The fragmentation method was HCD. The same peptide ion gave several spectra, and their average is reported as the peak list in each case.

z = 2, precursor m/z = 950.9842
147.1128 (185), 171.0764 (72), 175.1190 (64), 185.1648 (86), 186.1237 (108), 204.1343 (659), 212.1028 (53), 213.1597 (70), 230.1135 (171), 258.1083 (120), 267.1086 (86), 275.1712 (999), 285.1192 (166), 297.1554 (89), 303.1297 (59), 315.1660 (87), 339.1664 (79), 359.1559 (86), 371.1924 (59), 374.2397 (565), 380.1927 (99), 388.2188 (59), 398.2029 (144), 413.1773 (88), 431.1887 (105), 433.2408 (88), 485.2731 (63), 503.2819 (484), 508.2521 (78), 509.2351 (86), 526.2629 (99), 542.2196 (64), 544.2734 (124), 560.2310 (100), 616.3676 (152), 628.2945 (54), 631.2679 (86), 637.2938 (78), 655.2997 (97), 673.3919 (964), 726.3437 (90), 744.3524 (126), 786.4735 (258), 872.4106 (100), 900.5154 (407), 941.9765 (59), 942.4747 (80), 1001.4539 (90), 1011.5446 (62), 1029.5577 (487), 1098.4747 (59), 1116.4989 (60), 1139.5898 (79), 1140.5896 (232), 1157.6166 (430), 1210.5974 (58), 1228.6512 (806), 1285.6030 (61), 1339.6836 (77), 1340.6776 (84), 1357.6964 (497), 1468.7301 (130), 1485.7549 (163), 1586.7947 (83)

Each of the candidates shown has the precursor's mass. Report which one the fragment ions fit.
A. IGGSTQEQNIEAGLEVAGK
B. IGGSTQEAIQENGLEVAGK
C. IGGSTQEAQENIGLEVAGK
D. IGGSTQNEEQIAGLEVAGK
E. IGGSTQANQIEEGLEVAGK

Answer: C
b and y ions matched: 14 for A, 16 for B, 21 for C, 13 for D and 13 for E.

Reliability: secure
Fragment assignments: {"y3": 275.17, "y7": 673.39, "y12": 1228.65, "y2": 204.13, "y4": 374.24, "y13": 1357.70, "y10": 1029.56, "y5": 503.28, "y11": 1157.62, "y9": 900.52, "y8": 786.47, "y11-NH3": 1140.59, "y1": 147.11, "int TQ": 230.11, "y14": 1485.75, "y6": 616.37, "b5-H2O": 398.20, "y14-NH3": 1468.73, "b8": 744.35, "b6": 544.27, "int QE": 258.11, "y2-H2O": 186.12, "b9": 872.41, "b6-H2O": 526.26, "b7-H2O": 655.30, "b10": 1001.45, "b8-H2O": 726.34, "b4-H2O": 297.16, "b4": 315.17, "int TQE": 359.16, "y13-NH3": 1340.68, "y15": 1586.79, "p-NH3++": 942.47, "y13-H2O": 1339.68, "y5-H2O": 485.27, "y10-H2O": 1011.54, "b13": 1285.60, "int GGST": 303.13, "p-H2O++": 941.98, "b11-NH3": 1098.47, "int TQ-H2O": 212.10}